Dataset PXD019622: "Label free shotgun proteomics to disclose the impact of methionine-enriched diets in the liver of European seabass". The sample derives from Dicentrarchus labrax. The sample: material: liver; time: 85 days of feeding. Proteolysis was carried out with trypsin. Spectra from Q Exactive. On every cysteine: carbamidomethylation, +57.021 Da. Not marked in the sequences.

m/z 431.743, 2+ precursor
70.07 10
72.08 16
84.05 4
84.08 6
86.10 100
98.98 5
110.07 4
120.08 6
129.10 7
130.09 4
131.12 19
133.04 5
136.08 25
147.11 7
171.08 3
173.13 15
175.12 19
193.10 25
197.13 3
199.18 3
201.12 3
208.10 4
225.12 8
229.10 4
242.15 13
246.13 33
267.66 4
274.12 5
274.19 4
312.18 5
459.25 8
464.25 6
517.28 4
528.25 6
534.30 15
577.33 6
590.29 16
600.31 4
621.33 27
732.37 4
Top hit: LQSPVYR 80% or anything else 20%
Precursor neutral mass: 861.471 Da
Identified fragments: P immonium at 70.07, V immonium at 72.08, Q-NH3 immonium at 84.05, L/I immonium at 86.10, Y immonium at 136.08, y_1+ at 175.12, internal PV at 197.13, b_2-NH3+ at 225.12, b_2+ at 242.15, y_4++ at 267.66, y_4-NH3+ at 517.28, y_4+ at 534.30, y_5+ at 621.33, y_6-NH3+ at 732.37